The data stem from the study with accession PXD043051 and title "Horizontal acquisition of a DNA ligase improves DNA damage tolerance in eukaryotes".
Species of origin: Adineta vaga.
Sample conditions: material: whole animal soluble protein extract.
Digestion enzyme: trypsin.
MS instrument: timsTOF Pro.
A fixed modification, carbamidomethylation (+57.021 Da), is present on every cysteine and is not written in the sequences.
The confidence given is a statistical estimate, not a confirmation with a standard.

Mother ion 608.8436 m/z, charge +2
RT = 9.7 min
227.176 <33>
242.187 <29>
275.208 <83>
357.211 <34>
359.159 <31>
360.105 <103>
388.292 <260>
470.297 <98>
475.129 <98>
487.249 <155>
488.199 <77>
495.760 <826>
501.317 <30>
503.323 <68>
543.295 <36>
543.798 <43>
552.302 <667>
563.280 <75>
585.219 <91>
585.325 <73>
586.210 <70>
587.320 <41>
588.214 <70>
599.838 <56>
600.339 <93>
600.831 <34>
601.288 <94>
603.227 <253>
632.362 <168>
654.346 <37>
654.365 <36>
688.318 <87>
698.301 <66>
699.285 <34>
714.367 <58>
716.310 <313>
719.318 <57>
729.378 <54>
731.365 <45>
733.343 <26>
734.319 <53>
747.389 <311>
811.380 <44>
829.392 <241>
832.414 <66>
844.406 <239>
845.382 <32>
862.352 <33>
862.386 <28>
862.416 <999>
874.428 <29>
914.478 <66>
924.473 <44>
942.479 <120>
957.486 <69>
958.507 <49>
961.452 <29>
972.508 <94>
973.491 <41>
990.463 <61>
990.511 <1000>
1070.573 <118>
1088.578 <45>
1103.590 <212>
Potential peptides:
1. ILKDDEDLKK | 0.50
2. ILKDDEDIKK | 0.50
Measured neutral mass: 1215.673 Da
Fragment assignments (best match): 227.176 [b2], 242.187 [internal-LK], 275.208 [y2], 357.211 [internal-LKD], 359.159 [internal-KDD], 360.105 [internal-DDE], 388.292 [y3], 470.297 [b4], 475.129 [internal-DDED], 487.249 [y8-17^2], 488.199 [internal-KDDE], 495.760 [y8^2], 503.323 [y4], 543.295 [y9-18^2], 543.798 [y9-18^2+i], 552.302 [y9^2], 585.325 [b5], 599.838 [prec-18^2], 632.362 [y5], 714.367 [b6], 729.378 [y6-18], 747.389 [y6], 811.380 [b7-18], 829.392 [b7], 844.406 [y7-18], 845.382 [y7-17], 862.416 [y7], 914.478 [a8], 924.473 [b8-18], 942.479 [b8], 972.508 [y8-18], 973.491 [y8-17], 990.511 [y8], 1070.573 [b9], 1103.590 [y9]